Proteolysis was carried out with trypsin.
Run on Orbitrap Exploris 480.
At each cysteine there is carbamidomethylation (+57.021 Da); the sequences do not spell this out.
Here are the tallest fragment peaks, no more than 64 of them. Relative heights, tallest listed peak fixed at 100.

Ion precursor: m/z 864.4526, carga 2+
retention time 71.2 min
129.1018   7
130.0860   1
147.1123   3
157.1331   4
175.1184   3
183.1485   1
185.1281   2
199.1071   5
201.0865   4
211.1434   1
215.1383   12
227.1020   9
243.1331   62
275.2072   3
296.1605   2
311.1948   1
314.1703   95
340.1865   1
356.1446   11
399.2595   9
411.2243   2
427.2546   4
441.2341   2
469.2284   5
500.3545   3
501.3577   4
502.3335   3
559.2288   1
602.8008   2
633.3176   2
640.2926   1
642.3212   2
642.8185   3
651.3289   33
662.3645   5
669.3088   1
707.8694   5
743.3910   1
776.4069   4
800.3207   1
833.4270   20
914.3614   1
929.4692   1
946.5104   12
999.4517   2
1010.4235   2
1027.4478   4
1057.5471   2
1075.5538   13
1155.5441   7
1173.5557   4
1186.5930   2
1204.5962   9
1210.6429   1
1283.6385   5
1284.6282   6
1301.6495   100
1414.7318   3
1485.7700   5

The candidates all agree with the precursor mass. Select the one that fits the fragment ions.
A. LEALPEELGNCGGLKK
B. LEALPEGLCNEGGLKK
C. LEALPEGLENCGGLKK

Best fit: A
Matched b and y ion counts: 19 for A, 15 for B and 17 for C.

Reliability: 0.99
Ions assigned: 147.1123 y1; 275.2072 y2; 502.3335 y5; 662.3645 y6; 776.4069 y7; 833.4270 y8; 946.5104 y9; 1075.5538 y10; 1204.5962 y11; 602.8008 y11++; 1301.6495 y12; 651.3289 y12++; 1414.7318 y13; 707.8694 y13++; 1485.7700 y14; 743.3910 y14++; 243.1331 b2; 314.1703 b3; 427.2546 b4; 129.1018 y1-H2O; 130.0860 y1-NH3; 1057.5471 y10-H2O; 1186.5930 y11-H2O; 1283.6385 y12-H2O; 1284.6282 y12-NH3; 642.3212 y12-H2O++; 642.8185 y12-NH3++; 296.1605 b3-H2O; 215.1383 a2; 399.2595 a4; 157.1331 internal AL-CO; 183.1485 internal LP-CO; 185.1281 internal AL; 199.1071 internal PE-CO; 201.0865 internal EA; 211.1434 internal LP; 227.1020 internal PE; 340.1865 internal LPE; 356.1446 internal PEE; 411.2243 internal EALP; 469.2284 internal LPEE; 640.2926 internal PEELGN